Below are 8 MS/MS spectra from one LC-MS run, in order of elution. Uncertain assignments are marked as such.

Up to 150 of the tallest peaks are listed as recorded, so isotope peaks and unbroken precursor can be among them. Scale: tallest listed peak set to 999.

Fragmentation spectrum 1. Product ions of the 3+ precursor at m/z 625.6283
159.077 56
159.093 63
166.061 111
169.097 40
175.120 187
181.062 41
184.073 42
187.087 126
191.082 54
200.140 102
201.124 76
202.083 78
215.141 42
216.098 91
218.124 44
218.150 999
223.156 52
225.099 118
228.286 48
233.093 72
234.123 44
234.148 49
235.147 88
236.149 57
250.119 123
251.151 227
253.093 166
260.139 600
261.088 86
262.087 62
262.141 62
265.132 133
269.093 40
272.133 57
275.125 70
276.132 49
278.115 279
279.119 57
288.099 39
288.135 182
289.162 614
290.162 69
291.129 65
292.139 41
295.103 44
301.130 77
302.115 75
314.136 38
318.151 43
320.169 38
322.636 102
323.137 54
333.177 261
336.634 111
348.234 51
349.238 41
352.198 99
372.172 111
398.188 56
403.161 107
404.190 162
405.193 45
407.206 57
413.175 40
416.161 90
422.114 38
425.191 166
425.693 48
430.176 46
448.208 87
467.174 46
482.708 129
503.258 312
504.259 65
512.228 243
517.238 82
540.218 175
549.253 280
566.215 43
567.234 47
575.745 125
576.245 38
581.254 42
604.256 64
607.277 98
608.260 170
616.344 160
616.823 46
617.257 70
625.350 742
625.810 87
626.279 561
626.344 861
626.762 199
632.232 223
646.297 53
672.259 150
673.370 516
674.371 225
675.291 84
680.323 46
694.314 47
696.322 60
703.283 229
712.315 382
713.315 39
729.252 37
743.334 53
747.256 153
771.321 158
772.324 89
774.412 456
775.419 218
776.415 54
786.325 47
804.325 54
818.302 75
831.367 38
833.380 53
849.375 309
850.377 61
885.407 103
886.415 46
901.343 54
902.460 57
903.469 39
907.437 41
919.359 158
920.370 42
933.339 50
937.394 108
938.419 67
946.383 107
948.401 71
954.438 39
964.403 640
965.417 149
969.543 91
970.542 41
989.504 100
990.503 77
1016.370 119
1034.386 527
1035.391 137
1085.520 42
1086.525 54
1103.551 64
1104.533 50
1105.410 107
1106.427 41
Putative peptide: IHM(ox)NC(cam)VNSQTGLVDNR as its M+1 isotope
Confidence: 0.95
Assignments: 175.12 [y1+] | 289.16 [y2+] | 404.19 [y3+] | 503.26 [y4+] | 616.34 [y5+] | 673.37 [y6+] | 774.41 [y7+] | 902.46 [y8+] | 989.50 [y9+] | 1103.55 [y10+] | 251.15 [b2+] | 398.19 [b3+] | 512.23 [b4+] | 672.26 [b5+] | 336.63 [b5++] | 771.32 [b6+] | 272.13 [y2-NH3+] | 1085.52 [y10-H2O+] | 1086.53 [y10-NH3+] | 608.26 [b5-CH4SO+] | 223.16 [a2+] | 743.33 [a6+] | 422.11 [int(M(ox)NC(cam))] | 290.16 [y2+ isotope] | 405.19 [y3+ isotope] | 504.26 [y4+ isotope] | 674.37 [y6+ isotope] | 772.32 [b6+ isotope] | 775.42 [y7+ isotope] | 776.42 [y7+ 2nd isotope] | 903.47 [y8+ isotope] | 990.50 [y9+ isotope]

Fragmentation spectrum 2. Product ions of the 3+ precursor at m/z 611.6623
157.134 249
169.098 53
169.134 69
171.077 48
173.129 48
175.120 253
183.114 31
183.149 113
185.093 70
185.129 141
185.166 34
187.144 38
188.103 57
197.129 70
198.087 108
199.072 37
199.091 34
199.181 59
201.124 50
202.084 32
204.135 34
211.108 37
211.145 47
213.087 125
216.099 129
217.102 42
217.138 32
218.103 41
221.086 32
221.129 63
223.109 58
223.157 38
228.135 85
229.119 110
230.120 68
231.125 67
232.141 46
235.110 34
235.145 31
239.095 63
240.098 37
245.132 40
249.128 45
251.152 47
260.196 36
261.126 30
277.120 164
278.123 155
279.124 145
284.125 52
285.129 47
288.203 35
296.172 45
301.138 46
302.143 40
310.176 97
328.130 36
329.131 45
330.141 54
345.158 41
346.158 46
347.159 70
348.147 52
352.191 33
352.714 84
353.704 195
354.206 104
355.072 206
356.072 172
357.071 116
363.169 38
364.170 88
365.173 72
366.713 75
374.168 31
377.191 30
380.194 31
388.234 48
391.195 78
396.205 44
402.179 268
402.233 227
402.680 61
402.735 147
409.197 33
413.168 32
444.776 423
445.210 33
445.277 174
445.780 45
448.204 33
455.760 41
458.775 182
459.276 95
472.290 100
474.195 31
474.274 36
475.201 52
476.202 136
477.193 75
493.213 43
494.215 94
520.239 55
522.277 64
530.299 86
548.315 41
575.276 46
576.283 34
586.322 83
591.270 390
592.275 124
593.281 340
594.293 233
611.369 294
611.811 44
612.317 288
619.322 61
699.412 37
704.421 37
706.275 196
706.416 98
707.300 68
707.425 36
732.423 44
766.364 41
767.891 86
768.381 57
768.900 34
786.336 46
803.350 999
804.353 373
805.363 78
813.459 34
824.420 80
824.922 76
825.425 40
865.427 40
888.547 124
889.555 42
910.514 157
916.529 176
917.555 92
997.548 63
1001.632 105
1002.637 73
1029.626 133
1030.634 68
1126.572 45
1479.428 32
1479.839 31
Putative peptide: ALLHRDPILPDAESER as its M+1 isotope
Confidence: 0.99
Assignments: 175.12 [y1+] | 391.20 [y3+] | 520.24 [y4+] | 591.27 [y5+] | 803.35 [y7+] | 402.18 [y7++] | 1126.57 [y10+] | 767.89 [y13++] | 824.42 [y14++] | 185.13 [b2+] | 353.70 [b6++] | 402.23 [b7++] | 916.53 [b8+] | 458.78 [b8++] | 1029.63 [b9+] | 374.17 [y3-NH3+] | 786.34 [y7-NH3+] | 157.13 [a2+] | 888.55 [a8+] | 1001.63 [a9+] | 284.13 [int(PDA)] | 409.20 [int(HRD)] | 413.17 [int(PDAE)] | 522.28 [int(LHRD)] | 354.21 [b6++ isotope] | 402.68 [y7++ isotope] | 402.74 [b7++ isotope] | 459.28 [b8++ isotope] | 592.28 [y5+ isotope] | 804.35 [y7+ isotope] | 805.36 [y7+ 2nd isotope] | 824.92 [y14++ isotope] | 825.43 [y14++ 2nd isotope] | 889.56 [a8+ isotope] | 1002.64 [a9+ isotope] | 1030.63 [b9+ isotope]

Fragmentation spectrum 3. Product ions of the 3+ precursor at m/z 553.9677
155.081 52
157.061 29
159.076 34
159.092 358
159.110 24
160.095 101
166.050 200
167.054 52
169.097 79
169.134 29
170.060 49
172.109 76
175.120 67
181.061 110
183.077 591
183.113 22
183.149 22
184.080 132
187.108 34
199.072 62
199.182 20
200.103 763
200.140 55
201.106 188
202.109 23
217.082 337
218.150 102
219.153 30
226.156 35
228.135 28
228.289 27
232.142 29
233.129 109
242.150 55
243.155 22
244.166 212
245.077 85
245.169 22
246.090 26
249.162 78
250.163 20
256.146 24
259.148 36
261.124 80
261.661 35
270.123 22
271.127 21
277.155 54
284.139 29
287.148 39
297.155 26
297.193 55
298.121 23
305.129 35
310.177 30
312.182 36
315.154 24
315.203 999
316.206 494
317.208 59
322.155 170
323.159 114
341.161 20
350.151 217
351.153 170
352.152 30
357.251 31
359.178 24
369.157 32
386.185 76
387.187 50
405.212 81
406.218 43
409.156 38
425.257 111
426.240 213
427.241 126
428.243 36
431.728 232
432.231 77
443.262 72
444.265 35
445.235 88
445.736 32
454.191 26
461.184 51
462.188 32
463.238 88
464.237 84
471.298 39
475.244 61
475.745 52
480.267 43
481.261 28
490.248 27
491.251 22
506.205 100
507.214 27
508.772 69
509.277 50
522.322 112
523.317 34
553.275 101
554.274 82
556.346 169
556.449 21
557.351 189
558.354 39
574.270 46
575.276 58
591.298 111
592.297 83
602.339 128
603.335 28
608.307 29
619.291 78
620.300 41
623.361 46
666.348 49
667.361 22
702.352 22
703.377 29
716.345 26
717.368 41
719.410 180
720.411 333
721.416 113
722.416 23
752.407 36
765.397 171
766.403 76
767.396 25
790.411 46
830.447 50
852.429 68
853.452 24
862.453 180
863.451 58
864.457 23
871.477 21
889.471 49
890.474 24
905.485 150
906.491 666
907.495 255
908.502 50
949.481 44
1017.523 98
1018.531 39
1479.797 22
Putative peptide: EVLHELSVETPLHR as its M+1 isotope
Confidence: 0.80
Assignments: 175.12 [y1+] | 312.18 [y2+] | 425.26 [y3+] | 522.32 [y4+] | 261.66 [y4++] | 623.36 [y5+] | 752.41 [y6+] | 426.24 [y7++] | 608.31 [b5+] | 703.38 [b6-H2O+] | 790.41 [b7-H2O+] | 889.47 [b8-H2O+] | 445.24 [b8-H2O++] | 445.74 [b8-H2O++ isotope] | 890.47 [b8-H2O+ isotope]

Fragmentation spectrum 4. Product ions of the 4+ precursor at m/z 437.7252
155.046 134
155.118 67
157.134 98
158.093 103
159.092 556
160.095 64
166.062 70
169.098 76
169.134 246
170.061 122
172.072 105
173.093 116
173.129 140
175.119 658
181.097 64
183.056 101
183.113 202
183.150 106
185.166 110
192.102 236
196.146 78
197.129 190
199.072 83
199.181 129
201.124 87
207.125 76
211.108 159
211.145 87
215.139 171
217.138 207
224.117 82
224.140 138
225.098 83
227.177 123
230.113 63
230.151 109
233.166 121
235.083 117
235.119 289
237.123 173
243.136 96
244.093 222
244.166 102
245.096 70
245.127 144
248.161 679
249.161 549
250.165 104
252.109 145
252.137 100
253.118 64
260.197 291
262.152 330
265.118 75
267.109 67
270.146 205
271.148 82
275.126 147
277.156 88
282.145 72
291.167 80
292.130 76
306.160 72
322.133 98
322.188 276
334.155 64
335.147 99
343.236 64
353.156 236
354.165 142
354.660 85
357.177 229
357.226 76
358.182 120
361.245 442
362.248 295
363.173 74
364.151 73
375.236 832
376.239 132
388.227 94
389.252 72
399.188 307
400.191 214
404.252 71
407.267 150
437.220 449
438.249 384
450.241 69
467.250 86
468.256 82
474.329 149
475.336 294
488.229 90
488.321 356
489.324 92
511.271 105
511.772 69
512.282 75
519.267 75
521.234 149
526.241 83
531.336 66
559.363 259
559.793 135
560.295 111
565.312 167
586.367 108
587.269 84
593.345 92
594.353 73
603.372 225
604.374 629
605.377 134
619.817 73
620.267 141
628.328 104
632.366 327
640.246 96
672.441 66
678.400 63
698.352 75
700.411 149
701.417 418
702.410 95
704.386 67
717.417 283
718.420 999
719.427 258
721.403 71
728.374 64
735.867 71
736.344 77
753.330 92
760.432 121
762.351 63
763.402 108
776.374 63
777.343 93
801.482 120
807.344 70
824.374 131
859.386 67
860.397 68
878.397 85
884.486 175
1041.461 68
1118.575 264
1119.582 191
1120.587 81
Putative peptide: LYTNHPHYQWFLK as its M+1 isotope
Confidence: 0.80
Assignments: 260.20 [y2+] | 407.27 [y3+] | 593.35 [y4+] | 721.40 [y5+] | 511.27 [y7++] | 1118.58 [y8+] | 559.79 [y8++] | 628.33 [y9++] | 735.87 [y11++] | 277.16 [b2+] | 704.39 [y5-NH3+] | 619.82 [y9-NH3++] | 159.09 [immonium W] | 160.10 [immonium W isotope] | 511.77 [y7++ isotope] | 560.30 [y8++ isotope] | 594.35 [y4+ isotope] | 1119.58 [y8+ isotope] | 1120.59 [y8+ 2nd isotope]

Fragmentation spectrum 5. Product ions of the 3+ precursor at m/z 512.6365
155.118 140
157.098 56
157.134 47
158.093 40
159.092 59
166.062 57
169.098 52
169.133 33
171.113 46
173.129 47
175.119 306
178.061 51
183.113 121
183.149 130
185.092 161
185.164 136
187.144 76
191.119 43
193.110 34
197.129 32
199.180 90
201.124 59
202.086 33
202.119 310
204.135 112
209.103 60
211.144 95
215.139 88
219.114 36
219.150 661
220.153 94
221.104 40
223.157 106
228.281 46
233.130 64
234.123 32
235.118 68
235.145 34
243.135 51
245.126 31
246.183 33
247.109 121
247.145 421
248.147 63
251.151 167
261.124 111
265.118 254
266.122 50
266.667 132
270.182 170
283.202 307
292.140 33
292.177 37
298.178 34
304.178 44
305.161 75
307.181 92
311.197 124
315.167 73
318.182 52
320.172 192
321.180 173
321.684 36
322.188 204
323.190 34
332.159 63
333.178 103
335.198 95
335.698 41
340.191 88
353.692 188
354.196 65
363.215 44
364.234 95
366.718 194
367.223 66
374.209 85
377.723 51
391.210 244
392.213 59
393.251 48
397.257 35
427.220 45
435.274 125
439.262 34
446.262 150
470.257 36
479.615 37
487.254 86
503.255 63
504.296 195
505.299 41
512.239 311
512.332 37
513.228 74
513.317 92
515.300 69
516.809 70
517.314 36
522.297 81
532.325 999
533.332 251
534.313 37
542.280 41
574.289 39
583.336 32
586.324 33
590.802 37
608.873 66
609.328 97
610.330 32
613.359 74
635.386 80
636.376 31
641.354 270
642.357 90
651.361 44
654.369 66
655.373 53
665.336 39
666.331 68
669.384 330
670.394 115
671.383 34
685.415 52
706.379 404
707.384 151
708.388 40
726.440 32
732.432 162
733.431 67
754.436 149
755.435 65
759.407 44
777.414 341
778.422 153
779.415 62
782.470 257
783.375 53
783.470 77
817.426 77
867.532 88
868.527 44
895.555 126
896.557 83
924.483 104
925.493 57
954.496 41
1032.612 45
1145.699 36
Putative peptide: (+26)-VGHALHLLHPIFR
Confidence: 0.90
Assignments: 175.12 [y1+] | 322.19 [y2+] | 435.27 [y3+] | 532.33 [y4+] | 266.67 [y4++] | 669.38 [y5+] | 335.20 [y5++] | 782.47 [y6+] | 895.56 [y7+] | 1032.61 [y8+] | 516.81 [y8++] | 1145.70 [y9+] | 608.87 [y10++] | 183.11 [b2+] | 320.17 [b3+] | 391.21 [b4+] | 504.30 [b5+] | 641.35 [b6+] | 321.18 [b6++] | 754.44 [b7+] | 377.72 [b7++] | 158.09 [y1-NH3+] | 304.18 [y2-H2O+] | 305.16 [y2-NH3+] | 515.30 [y4-NH3+] | 155.12 [a2+] | 292.18 [a3+] | 363.22 [a4+] | 613.36 [a6+] | 726.44 [a7+] | 364.23 [int(LHL)] | 321.68 [b6++ isotope] | 323.19 [y2+ isotope] | 335.70 [y5++ isotope] | 392.21 [b4+ isotope] | 505.30 [b5+ isotope] | 517.31 [y8++ isotope] | 533.33 [y4+ isotope] | 642.36 [b6+ isotope] | 670.39 [y5+ isotope] | 755.44 [b7+ isotope] | 783.47 [y6+ isotope] | 896.56 [y7+ isotope]

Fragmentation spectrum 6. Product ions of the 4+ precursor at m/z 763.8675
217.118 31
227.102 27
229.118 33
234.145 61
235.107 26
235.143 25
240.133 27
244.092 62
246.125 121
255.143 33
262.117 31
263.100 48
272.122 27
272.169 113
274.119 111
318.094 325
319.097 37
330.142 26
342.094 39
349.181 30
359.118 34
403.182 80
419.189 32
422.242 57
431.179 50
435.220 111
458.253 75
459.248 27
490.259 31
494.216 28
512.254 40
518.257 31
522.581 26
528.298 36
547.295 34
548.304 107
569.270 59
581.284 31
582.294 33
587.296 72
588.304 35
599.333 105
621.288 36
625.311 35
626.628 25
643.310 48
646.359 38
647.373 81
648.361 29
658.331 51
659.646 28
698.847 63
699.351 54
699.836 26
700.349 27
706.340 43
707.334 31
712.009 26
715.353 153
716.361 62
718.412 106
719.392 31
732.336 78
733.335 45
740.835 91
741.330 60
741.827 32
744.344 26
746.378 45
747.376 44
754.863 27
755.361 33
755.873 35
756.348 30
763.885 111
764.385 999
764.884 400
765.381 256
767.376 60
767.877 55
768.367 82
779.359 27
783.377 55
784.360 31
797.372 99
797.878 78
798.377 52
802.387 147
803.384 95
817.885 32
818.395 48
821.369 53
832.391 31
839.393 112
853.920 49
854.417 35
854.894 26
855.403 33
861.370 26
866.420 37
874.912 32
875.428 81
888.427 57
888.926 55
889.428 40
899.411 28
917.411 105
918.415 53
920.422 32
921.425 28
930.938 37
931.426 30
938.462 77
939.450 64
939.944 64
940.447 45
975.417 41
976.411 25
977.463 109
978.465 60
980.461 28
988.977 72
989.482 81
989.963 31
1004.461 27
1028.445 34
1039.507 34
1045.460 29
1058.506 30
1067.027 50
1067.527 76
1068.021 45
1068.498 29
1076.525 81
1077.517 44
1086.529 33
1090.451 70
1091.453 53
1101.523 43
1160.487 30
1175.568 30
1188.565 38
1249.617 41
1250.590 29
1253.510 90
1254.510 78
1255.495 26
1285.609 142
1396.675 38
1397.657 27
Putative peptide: SDDIKFDVGVVENTHFYSSH(cam)AVISNSK
Confidence: 0.35
Assignments: 234.15 [y2+] | 435.22 [y4+] | 548.30 [y5+] | 647.37 [y6+] | 718.41 [y7+] | 1249.62 [y11+] | 625.31 [y11++] | 1396.68 [y12+] | 698.85 [y12++] | 767.38 [y13++] | 874.91 [y15++] | 939.45 [y16++] | 626.63 [y16+++] | 988.98 [y17++] | 659.65 [y17+++] | 1067.03 [y19++] | 318.09 [b3+] | 431.18 [b4+] | 706.34 [b6+] | 821.37 [b7+] | 977.46 [b9+] | 1076.53 [b10+] | 217.12 [y2-NH3+] | 930.94 [y16-NH3++] | 980.46 [y17-NH3++] | 1058.51 [b10-H2O+] | 403.18 [a4+] | 272.12 [int(DVG)] | 419.19 [int(FDVG)] | 319.10 [b3+ isotope] | 699.35 [y12++ isotope] | 767.88 [y13++ isotope] | 939.94 [y16++ isotope] | 940.45 [y16++ 2nd isotope] | 978.47 [b9+ isotope] | 989.48 [y17++ isotope] | 1067.53 [y19++ isotope] | 1068.02 [y19++ 2nd isotope]

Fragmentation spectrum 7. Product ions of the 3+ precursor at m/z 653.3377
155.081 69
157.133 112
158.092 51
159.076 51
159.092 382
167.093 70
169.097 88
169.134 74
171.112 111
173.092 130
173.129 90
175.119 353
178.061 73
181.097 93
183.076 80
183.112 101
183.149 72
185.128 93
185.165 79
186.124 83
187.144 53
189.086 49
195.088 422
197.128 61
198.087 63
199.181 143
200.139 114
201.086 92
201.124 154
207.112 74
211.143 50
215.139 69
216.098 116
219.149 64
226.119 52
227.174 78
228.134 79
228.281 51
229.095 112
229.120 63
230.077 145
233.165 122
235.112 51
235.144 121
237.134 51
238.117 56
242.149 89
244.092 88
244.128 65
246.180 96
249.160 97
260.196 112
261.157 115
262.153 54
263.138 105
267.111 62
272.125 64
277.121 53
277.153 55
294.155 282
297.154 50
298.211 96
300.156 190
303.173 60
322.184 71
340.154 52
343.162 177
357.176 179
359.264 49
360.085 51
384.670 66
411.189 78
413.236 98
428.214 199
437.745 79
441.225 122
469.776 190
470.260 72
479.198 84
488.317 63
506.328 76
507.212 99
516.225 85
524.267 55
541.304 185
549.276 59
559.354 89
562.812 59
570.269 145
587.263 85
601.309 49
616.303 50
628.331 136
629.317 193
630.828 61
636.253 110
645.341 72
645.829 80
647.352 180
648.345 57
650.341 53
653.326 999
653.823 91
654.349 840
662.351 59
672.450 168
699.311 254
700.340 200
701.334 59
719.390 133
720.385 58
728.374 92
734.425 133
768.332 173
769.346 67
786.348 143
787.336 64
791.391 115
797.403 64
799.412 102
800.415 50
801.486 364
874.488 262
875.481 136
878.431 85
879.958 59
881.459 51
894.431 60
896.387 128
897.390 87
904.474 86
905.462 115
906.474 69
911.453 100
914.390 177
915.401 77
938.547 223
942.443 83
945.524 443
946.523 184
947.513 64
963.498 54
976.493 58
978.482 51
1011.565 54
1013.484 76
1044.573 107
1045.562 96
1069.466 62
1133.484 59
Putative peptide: GHVFEESQVAGT(-h2o)PMFIVK
Confidence: 0.85
Assignments: 246.18 [y2+] | 359.26 [y3+] | 506.33 [y4+] | 734.43 [y6+] | 874.49 [y8+] | 437.75 [y8++] | 945.52 [y9+] | 1044.57 [y10+] | 195.09 [b2+] | 294.16 [b3+] | 441.23 [b4+] | 570.27 [b5+] | 699.31 [b6+] | 786.35 [b7+] | 914.39 [b8+] | 1013.48 [b9+] | 768.33 [b7-H2O+] | 384.67 [b7-H2O++] | 896.39 [b8-H2O+] | 167.09 [a2+] | 228.13 [int(VAG)] | 238.12 [int(GT(-h2o)P)] | 897.39 [b8-H2O+ isotope] | 915.40 [b8+ isotope] | 946.52 [y9+ isotope]

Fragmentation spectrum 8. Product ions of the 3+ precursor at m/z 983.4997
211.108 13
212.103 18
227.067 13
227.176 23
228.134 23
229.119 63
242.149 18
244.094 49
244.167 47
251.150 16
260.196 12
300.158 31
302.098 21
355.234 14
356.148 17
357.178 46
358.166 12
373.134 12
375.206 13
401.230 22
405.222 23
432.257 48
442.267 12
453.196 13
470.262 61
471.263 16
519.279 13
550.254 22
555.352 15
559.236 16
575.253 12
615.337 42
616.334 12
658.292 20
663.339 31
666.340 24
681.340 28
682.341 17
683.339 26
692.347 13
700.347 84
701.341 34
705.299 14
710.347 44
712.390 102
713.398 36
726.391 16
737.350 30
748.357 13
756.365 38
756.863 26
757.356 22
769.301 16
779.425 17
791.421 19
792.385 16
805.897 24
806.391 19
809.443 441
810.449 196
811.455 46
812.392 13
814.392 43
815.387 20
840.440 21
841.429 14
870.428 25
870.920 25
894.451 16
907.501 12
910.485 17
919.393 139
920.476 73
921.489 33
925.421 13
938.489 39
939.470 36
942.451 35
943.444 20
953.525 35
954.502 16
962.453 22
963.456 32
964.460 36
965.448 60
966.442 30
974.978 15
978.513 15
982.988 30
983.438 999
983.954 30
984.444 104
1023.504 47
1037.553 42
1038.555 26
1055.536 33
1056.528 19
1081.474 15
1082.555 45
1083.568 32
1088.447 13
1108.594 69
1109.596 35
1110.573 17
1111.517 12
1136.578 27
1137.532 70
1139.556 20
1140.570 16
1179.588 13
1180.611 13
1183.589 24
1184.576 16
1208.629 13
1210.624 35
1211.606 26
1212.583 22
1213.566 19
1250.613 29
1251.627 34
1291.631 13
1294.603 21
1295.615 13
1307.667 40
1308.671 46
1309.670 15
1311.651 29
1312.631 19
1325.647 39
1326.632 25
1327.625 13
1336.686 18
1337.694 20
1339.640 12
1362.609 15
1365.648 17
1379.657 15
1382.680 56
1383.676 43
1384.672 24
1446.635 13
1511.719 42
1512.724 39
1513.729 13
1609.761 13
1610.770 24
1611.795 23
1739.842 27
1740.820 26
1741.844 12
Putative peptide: IMRPLDNIEGADGEVEVAVEPPPEELK as its M+2 isotope
Confidence: 0.99
Assignments: 260.20 [y2+] | 615.34 [y5+] | 712.39 [y6+] | 809.44 [y7+] | 405.22 [y7++] | 938.49 [y8+] | 1037.55 [y9+] | 519.28 [y9++] | 1108.59 [y10+] | 1336.69 [y12+] | 401.23 [b3+] | 726.39 [b6+] | 840.44 [b7+] | 953.53 [b8+] | 1082.56 [b9+] | 1210.62 [b11+] | 1325.65 [b12+] | 663.34 [b12++] | 1382.68 [b13+] | 1511.72 [b14+] | 756.37 [b14++] | 1610.77 [b15+] | 805.90 [b15++] | 1739.84 [b16+] | 870.43 [b16++] | 791.42 [y7-H2O+] | 920.48 [y8-H2O+] | 1307.67 [b12-H2O+] | 1365.65 [b13-NH3+] | 683.34 [b13-NH3++] | 228.13 [int(NI)] | 229.12 [int(LD)] | 244.09 [int(GAD)] | 300.16 [int(IEG)] | 302.10 [int(DGE)] | 356.15 [int(PEE)] | 357.18 [int(NIE)] | 373.13 [int(EGAD)] | 453.20 [int(PPEE)] | 550.25 [int(PPPEE)] | 682.34 [int(PLDNIE)] | 713.40 [y6+ isotope] | 756.86 [b14++ isotope] | 810.45 [y7+ isotope] | 811.46 [y7+ 2nd isotope] | 1038.56 [y9+ isotope] | 1083.57 [b9+ isotope] | 1109.60 [y10+ isotope] | 1308.67 [b12-H2O+ isotope] | 1309.67 [b12-H2O+ 2nd isotope] | 1337.69 [y12+ isotope] | 1383.68 [b13+ isotope] | 1384.67 [b13+ 2nd isotope] | 1512.72 [b14+ isotope] | 1513.73 [b14+ 2nd isotope]

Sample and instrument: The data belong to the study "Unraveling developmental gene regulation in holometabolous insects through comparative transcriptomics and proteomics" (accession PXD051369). The sample analysed here came from Bombyx mori. The sample: material: whole animal; time: egg, freshly laid (white); stage: egg. The proteins underwent trypsin digestion. The spectra come from Orbitrap Exploris 480, and fragmentation was by HCD.